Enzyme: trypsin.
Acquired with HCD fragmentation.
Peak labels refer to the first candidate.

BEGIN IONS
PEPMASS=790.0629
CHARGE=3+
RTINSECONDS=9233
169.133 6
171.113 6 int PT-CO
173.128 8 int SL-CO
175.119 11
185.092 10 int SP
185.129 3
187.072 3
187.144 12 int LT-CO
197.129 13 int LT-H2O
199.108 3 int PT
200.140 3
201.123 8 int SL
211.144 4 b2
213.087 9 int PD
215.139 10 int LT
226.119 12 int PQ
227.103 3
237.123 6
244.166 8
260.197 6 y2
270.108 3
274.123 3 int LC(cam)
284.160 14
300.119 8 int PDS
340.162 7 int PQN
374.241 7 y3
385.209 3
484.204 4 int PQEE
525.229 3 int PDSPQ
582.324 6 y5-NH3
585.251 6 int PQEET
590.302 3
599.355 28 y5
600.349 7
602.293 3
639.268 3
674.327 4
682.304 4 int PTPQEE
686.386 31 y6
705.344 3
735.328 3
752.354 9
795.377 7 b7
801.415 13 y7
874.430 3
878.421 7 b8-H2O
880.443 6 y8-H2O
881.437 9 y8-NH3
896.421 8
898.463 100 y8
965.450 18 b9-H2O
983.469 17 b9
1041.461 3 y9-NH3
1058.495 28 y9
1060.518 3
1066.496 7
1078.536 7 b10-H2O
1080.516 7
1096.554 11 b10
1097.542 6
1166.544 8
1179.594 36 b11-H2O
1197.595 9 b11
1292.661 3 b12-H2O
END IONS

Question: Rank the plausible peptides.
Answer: LPTPQEETSLTLC(cam)PDSPQNLK
ID confidence: confident

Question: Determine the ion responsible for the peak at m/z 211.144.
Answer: That peak, m/z 211.144, is b2: the first 2 residues (LP), charge 1+.

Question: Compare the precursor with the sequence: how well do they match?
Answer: Using the theoretical m/z of 790.0615, one obtains an error of +1.7 ppm.